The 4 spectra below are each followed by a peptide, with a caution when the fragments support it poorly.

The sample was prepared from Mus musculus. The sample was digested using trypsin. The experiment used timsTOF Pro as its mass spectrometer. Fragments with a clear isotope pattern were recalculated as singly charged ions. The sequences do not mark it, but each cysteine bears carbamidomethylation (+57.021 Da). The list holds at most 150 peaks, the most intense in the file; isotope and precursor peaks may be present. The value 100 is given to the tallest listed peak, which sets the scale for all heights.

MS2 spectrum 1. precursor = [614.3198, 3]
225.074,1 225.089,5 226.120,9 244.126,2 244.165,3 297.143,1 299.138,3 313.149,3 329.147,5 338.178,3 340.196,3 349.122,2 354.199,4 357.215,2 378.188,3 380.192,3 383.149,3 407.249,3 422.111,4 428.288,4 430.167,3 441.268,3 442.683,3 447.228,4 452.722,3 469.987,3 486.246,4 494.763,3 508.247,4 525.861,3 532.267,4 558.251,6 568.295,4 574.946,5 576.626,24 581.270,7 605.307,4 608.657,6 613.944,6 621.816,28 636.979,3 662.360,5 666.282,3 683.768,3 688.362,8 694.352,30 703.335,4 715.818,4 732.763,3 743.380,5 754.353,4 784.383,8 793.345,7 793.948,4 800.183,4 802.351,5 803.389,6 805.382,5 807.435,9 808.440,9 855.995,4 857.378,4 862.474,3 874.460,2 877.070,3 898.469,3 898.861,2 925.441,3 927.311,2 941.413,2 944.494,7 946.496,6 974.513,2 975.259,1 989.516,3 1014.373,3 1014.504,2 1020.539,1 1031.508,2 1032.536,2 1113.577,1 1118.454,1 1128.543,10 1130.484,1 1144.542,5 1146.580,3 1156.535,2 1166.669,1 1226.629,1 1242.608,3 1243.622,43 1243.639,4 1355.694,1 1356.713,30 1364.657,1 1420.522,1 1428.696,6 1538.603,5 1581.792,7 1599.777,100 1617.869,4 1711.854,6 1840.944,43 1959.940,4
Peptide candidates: {"LKN[Deamidated]EIPNSHILDQYR": 0.98}
Molecular formula: C81H129N23O26 | Calculated mass: 1839.9479 Da | Precursor mass error: -5.6 ppm | From protein: Cystathionine beta-synthase (Cbs, Q91WT9)
Marked peaks: 1599.777 y13 | 1840.944 precursor | 694.352 y5 | 621.816 y10^2 | 576.626 y14^3 | 1128.543 y9-17 | 808.440 y6 iso1 | 807.435 y6 | 688.362 b12^2 | 1581.792 y13-18 | 581.270 y4 | 944.494 y7 | 608.657 precursor-17^3 | 743.380 b13-18^2 | 662.360 internal-PNSHIL | 486.246 b4 | 338.178 y2 | 1242.608 y10 | 357.215 b3 | 1031.508 y8 | 1014.504 y8-17 | 1355.694 y11

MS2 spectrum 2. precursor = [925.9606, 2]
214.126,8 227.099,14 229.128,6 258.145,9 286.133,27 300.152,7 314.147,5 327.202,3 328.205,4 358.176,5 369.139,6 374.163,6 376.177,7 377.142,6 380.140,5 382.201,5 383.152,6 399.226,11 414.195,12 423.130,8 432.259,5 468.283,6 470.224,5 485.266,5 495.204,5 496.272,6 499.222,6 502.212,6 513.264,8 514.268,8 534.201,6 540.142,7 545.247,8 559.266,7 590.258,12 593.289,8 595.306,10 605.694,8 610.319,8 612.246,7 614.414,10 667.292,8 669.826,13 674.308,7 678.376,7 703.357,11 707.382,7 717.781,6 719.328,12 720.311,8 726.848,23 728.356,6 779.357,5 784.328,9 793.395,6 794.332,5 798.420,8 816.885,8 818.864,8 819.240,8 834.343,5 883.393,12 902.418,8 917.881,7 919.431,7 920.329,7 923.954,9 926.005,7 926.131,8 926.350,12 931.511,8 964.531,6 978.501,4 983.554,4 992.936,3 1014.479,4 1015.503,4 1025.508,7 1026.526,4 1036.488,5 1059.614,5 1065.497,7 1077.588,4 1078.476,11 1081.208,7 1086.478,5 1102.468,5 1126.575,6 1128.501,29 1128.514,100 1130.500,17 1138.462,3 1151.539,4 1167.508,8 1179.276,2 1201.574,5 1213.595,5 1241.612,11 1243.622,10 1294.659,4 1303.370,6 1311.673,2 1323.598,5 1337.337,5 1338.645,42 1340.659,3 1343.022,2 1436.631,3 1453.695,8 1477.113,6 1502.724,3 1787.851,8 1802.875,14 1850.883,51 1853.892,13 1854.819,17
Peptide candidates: {"ADVLNPLPECFYAVSR": 0.90}
Molecular formula: C83H127N21O25S | Calculated mass: 1849.9033 Da | Precursor mass error: +1.8 ppm | From protein: Signal-transducing adaptor protein 1 (Stap1, Q9JM90)
Marked peaks: 1128.514 y9 | 1338.645 y11 | 726.848 y12^2 | 669.826 y11^2 | 1241.612 y10 | 399.226 b4 | 258.145 a3 | 902.418 y7 | 593.289 b6-17 | 513.264 b5 | 610.319 b6 | 534.201 internal-PECF | 432.259 y4 | 327.202 internal-VLN

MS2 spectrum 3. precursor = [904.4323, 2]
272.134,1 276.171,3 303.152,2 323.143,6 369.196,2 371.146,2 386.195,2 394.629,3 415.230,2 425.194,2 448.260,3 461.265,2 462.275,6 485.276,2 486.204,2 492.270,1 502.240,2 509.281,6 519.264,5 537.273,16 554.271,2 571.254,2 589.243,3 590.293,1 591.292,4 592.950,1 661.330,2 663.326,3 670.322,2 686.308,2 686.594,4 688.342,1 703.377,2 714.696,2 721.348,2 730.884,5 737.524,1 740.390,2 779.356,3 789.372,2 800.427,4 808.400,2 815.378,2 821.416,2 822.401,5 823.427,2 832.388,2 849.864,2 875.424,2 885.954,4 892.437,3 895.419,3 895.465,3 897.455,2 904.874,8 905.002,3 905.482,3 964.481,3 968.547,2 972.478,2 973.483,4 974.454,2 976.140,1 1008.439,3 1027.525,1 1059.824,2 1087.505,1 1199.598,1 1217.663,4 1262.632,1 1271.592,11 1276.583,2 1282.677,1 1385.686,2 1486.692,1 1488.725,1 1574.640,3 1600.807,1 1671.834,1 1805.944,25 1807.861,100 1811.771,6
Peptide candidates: {"HGQTIPSDGDIFTYTR": 0.60, "something unlisted": 0.40}
Marked peaks: 1807.861 precursor | 537.273 b5 | 1271.592 y11 | 509.281 a5 | 323.143 b3 | 519.264 b5-18 | 800.427 y6 | 1008.439 b10 | 895.419 precursor-18^2 | 276.171 y2 | 897.455 y7-18 | 670.322 y5-17 | 972.478 y8 | 1087.505 y9

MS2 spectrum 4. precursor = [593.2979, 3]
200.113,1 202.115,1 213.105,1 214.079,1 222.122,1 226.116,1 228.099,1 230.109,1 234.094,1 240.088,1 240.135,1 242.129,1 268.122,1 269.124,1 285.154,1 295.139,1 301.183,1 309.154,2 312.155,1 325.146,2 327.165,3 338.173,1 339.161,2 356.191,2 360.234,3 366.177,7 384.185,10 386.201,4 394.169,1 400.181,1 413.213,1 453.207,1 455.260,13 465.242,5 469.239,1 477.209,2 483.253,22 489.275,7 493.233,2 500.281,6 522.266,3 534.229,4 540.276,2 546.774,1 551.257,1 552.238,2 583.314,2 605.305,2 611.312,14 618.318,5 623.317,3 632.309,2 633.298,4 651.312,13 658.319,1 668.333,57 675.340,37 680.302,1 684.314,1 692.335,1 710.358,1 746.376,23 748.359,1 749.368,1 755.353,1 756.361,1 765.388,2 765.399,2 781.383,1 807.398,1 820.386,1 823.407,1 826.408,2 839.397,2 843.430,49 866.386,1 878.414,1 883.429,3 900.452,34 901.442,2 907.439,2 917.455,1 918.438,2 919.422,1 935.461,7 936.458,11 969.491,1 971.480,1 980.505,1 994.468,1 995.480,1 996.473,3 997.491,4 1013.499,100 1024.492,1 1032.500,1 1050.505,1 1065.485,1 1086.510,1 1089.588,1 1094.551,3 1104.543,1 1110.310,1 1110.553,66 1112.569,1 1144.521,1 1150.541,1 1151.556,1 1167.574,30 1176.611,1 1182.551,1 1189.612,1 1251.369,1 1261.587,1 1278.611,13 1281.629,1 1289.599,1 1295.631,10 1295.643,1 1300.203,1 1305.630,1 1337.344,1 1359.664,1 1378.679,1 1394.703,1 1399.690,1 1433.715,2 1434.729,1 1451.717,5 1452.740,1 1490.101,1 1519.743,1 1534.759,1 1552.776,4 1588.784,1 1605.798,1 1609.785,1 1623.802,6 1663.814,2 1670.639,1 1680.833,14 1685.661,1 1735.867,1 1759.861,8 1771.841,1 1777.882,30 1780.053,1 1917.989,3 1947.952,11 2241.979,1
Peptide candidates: {"LEW[Dioxidation]LTLM[Oxidation]PDAANLDK": 0.30, "something unlisted": 0.70}
Marked peaks: 843.430 y8 | 675.340 b5 | 1777.882 precursor | 746.376 y7 | 935.461 b7 | 489.275 y4 | 826.408 y8-17 | 413.213 y8-18^2 | 1032.500 b8 | 917.455 b7-18 | 1086.510 y10-17 | 1289.599 b11